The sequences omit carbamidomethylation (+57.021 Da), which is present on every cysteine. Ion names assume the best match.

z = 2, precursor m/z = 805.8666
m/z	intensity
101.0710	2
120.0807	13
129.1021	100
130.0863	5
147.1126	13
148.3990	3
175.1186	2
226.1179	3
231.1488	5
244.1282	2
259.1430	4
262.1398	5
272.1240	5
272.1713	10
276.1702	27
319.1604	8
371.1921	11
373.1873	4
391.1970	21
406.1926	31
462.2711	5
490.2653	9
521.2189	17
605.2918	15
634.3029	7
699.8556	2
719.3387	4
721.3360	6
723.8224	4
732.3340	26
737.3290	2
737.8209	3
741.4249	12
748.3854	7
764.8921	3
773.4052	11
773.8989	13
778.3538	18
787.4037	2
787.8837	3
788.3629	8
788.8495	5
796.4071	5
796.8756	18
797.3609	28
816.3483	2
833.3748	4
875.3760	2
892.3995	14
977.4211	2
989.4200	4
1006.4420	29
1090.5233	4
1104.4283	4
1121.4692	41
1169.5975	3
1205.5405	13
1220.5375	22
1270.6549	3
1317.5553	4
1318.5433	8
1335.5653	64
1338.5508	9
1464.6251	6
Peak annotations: 129.1021 y1-H2O | 1335.5653 y13 | 1121.4692 y11 | 406.1926 y4 | 1006.4420 y10 | 797.3609 parent-NH3^2 | 276.1702 b2 | 732.3340 y14^2 | 1220.5375 y12 | 391.1970 b3 | 778.3538 y8 | 521.2189 y5 | 605.2918 b5 | 892.3995 y9 | 1205.5405 b11 | 120.0807 immonium F | 147.1126 y1 | 490.2653 b4 | 1318.5433 y13-NH3 | 319.1604 y3 | 634.3029 y6 | 721.3360 y7 | 1464.6251 b14 | 462.2711 a4 | 262.1398 y2 | 130.0863 y1-NH3 | 1090.5233 b10 | 833.3748 b7 | 719.3387 b6 | 989.4200 y10-NH3 | 1317.5553 y13-H2O | 373.1873 b3-H2O | 259.1430 b2-NH3 | 244.1282 y2-H2O | 816.3483 b7-NH3 | 875.3760 y9-NH3
Sequences that fit:
* FKDVDNNGSIDSGDK	very strong, 99%
PTMs: none | Formula: C66H103N19O28 | Calculated mass: 1609.7220 Da | Precursor mass error: -2.1 ppm | Observed mass: 1609.719 Da | Residues the ladder does not order: none

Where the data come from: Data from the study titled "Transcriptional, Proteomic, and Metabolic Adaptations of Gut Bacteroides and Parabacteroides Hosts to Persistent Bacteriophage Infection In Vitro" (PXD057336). Digestion enzyme: trypsin. These are HCD spectra acquired on Orbitrap Exploris 480.